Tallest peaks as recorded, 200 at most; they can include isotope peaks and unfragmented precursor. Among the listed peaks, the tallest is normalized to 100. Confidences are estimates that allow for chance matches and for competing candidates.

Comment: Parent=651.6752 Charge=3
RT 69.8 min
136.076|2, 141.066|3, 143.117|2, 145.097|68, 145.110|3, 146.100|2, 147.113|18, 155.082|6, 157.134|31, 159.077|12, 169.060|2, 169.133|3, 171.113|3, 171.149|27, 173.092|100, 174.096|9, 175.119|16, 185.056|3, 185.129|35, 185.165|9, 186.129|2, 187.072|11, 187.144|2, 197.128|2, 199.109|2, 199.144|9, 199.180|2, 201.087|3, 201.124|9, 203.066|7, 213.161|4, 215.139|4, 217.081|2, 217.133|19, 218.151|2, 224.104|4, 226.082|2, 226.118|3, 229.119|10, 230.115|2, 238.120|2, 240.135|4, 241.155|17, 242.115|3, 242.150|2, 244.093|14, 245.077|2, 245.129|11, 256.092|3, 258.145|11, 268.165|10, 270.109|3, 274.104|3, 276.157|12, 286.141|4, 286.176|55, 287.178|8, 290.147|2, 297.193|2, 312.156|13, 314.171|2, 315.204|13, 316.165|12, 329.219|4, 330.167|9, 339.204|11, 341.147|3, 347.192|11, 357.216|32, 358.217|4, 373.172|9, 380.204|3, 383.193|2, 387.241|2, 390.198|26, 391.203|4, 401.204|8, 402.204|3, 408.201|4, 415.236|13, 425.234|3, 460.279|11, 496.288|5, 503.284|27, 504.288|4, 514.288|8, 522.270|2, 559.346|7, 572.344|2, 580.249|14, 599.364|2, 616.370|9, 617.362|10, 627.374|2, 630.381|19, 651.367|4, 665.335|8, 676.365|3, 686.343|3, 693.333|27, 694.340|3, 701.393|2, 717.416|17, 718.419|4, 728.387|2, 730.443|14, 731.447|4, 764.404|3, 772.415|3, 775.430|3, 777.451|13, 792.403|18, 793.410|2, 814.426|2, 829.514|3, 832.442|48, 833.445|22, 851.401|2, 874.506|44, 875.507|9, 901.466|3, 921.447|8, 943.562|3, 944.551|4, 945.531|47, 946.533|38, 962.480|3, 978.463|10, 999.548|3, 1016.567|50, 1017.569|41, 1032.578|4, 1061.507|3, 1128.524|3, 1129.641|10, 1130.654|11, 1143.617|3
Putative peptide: AAQHGDLVEGTPFAVIAEK 0.99
Molecular formula: C87H137N23O28 | Error: +1.8 ppm | Intensity explained: 21% | Cleavages seen: 14 of 18 | Precursor neutral mass: 1952.004 Da | Residues the ladder does not order: A1-H4, G5-D6
Fragment ions: y1+ = 147.113, y2-H2O+ = 258.145, y2+ = 276.157, int(GDL) = 286.141, int(IAE) = 314.171, int(PFA) = 316.165, y3-NH3+ = 330.167, y3+ = 347.192, a4+ = 380.204, b4+ = 408.201, int(PFAV) = 415.236, y4+ = 460.279, y5+ = 559.346, b6+ = 580.249, y6+ = 630.381, a7+ = 665.335, b7+ = 693.333, b7+ 13C = 694.340, y15-H2O++ = 764.404, y7+ = 777.451, b8+ = 792.403, b8+ 13C = 793.410, y8+ = 874.506, y8+ 13C = 875.507, b9+ = 921.447, b10+ = 978.463, y10+ = 1032.578, b11-H2O+ = 1061.507, y11-H2O+ = 1143.617

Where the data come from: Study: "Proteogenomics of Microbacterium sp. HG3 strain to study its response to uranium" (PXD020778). This one is from Microbacterium sp. The sample: strain: HG3. Enzymatic digestion was performed using trypsin. These spectra were measured on Q Exactive HF.